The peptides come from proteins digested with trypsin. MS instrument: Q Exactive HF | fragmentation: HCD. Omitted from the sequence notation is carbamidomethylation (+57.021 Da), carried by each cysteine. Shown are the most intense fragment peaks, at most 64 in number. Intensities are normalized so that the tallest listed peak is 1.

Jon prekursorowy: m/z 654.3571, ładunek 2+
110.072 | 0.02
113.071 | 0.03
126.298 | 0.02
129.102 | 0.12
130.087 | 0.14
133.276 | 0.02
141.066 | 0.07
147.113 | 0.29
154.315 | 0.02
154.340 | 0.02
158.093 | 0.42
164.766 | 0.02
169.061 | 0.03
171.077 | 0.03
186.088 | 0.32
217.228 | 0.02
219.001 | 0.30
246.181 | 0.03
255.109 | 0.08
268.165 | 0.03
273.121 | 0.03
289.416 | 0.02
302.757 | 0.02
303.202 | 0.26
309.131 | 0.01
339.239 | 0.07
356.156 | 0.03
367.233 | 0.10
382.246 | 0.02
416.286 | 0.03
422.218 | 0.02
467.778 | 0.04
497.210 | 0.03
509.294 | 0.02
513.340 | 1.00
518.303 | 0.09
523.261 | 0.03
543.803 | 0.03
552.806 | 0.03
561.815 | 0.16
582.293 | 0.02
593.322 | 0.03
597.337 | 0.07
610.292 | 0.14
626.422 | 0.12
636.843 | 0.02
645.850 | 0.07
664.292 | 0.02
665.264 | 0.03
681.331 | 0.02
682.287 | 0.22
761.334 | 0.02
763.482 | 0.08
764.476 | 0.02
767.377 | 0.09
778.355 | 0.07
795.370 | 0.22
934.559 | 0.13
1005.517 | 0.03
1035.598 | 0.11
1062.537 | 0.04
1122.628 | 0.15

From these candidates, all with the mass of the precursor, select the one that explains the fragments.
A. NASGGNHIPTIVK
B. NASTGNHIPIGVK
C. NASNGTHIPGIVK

Candidate B, NASTGNHIPIGVK.

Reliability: 99%
Annotated peaks:
y(5) 513.340
a(2) 158.093
b(2) 186.088
y(1) 147.113
y(3) 303.202
b(8) 795.370
b(7) 682.287
y(11)++ 561.815
y(11) 1122.628
y(1)-NH3 130.087
y(9) 934.559
y(6) 626.422
y(1)-H2O 129.102
y(10) 1035.598
int(PIGV) 367.233
a(8) 767.377
y(10)++ 518.303
y(7) 763.482
b(3)-H2O 255.109
y(12)++ 597.337
p-NH3++ 645.850
b(8)-NH3 778.355
y(9)++ 467.778
b(11) 1062.537
y(11)-H2O++ 552.806
b(7)-NH3 665.264
y(4) 416.286
b(3) 273.121
b(4)-H2O 356.156
b(10) 1005.517
b(11)-NH3++ 523.261
int(PIG) 268.165
b(2)-NH3 169.061
y(2) 246.181
y(10)-H2O++ 509.294
imm(H) 110.072
int(GNHI) 422.218
y(7)++ 382.246
int(GNH) 309.131